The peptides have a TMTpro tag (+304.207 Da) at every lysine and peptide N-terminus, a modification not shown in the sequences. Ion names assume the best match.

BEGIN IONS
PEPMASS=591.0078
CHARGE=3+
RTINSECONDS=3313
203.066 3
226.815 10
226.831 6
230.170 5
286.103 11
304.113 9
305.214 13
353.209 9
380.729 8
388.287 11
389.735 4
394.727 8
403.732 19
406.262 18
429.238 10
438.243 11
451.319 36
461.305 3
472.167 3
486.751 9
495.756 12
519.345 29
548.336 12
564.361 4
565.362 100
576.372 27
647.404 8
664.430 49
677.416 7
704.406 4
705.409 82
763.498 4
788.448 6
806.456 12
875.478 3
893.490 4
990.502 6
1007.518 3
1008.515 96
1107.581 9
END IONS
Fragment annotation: 451.319 is y1 +K, 565.362 is y2 +N, 664.430 is y3 +V, 763.498 is y4 +V, 406.262 is b1 +T, 519.345 is b2 +L, 576.372 is b3 +G, 705.409 is b4 +E, 806.456 is b5 +T, 893.490 is b6 +S, 1008.515 is b7 +D, 1107.581 is b8 +V, 548.336 is y2-NH3, 647.404 is y3-NH3, 788.448 is b5-H2O, 875.478 is b6-H2O, 990.502 is b7-H2O, 677.416 is a4, 203.066 is int SD, 286.103 is int TSD-H2O, 304.113 is int TSD, 305.214 is cleaved tag
Proposed peptide: TLGETSDVVNK
P(correct): 99%
PTMs: only the fixed ones | Theoretical neutral mass: 1770.0020 Da | Mass error: -0.3 ppm | Explained intensity: 80% | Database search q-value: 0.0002 | Organism: Bdellovibrio bacteriovorus | Precursor neutral mass: 1770.002 Da

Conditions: The material is from Bdellovibrio bacteriovorus HD100. Recorded for this sample: strain: HD100 and K-12 MG1655; material: cell pellet; genotype: wild type; medium: Ca/HEPES buffer. The proteins were cleaved with trypsin. The measurements were made on Orbitrap Fusion Lumos.